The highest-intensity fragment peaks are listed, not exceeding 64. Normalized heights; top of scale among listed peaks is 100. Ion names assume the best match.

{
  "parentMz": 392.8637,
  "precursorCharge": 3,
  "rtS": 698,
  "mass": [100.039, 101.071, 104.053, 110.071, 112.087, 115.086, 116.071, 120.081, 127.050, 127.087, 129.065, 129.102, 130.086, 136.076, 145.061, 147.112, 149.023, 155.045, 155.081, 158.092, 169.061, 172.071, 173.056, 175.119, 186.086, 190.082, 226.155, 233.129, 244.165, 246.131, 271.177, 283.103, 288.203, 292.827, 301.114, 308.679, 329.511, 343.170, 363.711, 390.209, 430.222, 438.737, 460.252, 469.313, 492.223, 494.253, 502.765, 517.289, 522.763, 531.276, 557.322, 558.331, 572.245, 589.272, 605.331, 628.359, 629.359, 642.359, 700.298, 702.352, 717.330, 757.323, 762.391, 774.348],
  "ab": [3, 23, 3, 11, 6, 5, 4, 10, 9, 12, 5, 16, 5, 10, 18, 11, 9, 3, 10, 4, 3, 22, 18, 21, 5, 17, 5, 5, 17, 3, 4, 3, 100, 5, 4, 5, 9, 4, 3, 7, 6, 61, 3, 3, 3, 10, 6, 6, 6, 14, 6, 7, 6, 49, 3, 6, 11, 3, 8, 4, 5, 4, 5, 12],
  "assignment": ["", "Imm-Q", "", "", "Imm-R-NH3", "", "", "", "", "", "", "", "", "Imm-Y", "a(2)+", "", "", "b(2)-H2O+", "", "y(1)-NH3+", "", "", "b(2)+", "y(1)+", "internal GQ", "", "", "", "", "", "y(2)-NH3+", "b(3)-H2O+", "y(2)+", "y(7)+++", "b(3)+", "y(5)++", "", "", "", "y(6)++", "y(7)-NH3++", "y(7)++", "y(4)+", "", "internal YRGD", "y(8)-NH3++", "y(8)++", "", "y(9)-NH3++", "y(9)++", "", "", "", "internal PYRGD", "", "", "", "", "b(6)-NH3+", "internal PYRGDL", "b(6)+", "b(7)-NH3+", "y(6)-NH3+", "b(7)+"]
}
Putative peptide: N[+0.9840]GQPYRGDLR (0.99)
Calculated mass: 1175.5683 Da
Mass error: +0.8 ppm
Backbone bonds with an ion: 9 of 9
Precursor neutral mass: 1175.569 Da
Order not fixed by the main ion series: none

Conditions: For digestion, trypsin was used. Note that the instrument was Orbitrap Exploris 480.